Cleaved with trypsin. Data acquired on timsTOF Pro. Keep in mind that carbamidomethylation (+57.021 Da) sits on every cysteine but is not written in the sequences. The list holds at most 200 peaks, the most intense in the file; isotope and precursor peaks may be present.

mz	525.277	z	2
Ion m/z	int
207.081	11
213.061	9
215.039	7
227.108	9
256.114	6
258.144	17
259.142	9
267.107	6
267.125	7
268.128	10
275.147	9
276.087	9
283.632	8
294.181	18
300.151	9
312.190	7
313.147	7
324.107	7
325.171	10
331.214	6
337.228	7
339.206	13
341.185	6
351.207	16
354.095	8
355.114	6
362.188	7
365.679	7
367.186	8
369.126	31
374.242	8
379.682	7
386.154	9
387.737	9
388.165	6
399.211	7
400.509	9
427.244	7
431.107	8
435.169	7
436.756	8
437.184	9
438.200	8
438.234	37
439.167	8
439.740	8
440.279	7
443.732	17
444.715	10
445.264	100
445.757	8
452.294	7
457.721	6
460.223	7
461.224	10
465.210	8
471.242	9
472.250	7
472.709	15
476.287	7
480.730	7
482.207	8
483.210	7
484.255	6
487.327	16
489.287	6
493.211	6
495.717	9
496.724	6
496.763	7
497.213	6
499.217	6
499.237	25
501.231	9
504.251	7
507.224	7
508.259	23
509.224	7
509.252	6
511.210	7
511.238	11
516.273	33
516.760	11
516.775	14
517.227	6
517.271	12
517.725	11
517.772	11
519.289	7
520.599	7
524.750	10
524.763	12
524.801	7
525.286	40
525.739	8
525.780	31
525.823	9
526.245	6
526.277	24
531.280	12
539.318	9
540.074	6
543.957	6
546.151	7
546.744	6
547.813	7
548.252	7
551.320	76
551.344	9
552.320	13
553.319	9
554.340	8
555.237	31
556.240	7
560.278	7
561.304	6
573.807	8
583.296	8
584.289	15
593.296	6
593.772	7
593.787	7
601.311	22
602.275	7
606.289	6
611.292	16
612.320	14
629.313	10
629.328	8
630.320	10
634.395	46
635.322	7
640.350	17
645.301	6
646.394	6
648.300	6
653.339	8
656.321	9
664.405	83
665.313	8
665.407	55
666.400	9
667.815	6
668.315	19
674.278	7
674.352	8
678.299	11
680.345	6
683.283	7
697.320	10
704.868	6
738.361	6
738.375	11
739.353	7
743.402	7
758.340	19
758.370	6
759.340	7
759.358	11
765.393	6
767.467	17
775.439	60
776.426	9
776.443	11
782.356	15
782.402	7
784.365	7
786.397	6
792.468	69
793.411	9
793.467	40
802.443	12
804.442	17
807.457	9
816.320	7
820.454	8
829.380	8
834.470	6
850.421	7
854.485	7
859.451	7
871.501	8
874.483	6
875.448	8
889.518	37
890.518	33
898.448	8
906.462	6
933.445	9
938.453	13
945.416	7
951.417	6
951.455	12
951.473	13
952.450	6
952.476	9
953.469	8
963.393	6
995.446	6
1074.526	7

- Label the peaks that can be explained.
  int. ISG 258.144 | y2 294.181 | int. PQI 339.206 | y3 351.207 | b3-17 369.126 | b3 386.154 | y7-18(2+) 387.737 | y8-17(2+) 436.756 | y4 438.234 | y8(2+) 445.264 | a4 471.242 | b4-17 482.207 | b4 499.237 | precursor-18(2+) 516.273 | precursor-17(2+) 516.760 | precursor-18(2+) M+1 516.775 | int. PQIIS 539.318 | y5 551.320 | y5 M+1 552.320 | y5 M+2 553.319 | b5 612.320 | y6-18 646.394 | y6 664.405 | y6 M+1 665.407 | b7-18 738.361 | b7-17 739.353 | y7-17 775.439 | y7-17 M+1 776.443 | y7 792.468 | y7 M+1 793.467 | y8-18 871.501 | y8 889.518 | y8 M+1 890.518

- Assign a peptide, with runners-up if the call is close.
  CPQIISGFK 99%

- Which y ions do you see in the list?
  y2, y3, y4, y5, y6, y7 and y8.

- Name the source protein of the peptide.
  J domain-containing protein (XAT740_LOCUS7643, A0A813Z4B3, Adineta ricciae), residues 2231 to 2239; it is shared, with other genes numbering 9.

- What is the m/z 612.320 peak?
  m/z 612.320: b5, the first 5 residues (CPQII), charge 1+.